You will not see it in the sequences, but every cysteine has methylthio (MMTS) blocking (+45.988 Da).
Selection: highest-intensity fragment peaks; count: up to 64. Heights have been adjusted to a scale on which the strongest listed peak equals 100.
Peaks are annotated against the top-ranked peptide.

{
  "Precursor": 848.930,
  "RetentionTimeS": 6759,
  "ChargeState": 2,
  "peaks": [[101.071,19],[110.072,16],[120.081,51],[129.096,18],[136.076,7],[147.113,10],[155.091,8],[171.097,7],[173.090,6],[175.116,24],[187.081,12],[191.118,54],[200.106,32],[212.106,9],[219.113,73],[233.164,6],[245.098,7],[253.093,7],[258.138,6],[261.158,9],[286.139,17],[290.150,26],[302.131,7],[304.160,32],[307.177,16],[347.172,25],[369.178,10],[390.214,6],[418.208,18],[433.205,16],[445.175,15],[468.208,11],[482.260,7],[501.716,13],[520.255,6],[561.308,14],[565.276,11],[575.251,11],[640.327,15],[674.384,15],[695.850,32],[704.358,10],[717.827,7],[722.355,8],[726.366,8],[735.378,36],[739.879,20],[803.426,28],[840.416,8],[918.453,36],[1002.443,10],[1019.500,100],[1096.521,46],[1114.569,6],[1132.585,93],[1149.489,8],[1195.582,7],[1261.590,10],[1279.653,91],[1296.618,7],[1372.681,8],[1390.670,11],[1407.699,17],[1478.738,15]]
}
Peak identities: y(1) = 175.116; y(2) = 304.160; y(3) = 433.205; y(5) = 674.384; y(6) = 803.426; y(7) = 918.453; y(8) = 1019.500; y(9) = 1132.585; y(10) = 1279.653; y(10)^2+ = 640.327; y(11) = 1407.699; y(11)^2+ = 704.358; y(12) = 1478.738; y(12)^2+ = 739.879; b(2) = 219.113; b(3) = 290.150; b(4) = 418.208; b(5) = 565.276; y(9)-H2O = 1114.569; y(11)-NH3^2+ = 695.850; a(2) = 191.118; a(4) = 390.214; precursor-NH3^2+ = 840.416; FL-CO internal = 233.164; FL internal = 261.158; FAQ internal = 347.172; immonium Q = 101.071; immonium F = 120.081
Best candidate: AFAQFLTDEIKEER - 99%
Formula: C76H117N19O25; Calculated monoisotopic mass: 1695.8468 Da; Cleavages seen: 11 of 13

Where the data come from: Derived from Gallus gallus. The sample: strain: specific-pathogen-free White Leghorn; material: spleen; time: 4 days post-infection. Digest: trypsin. Measured on Q Exactive.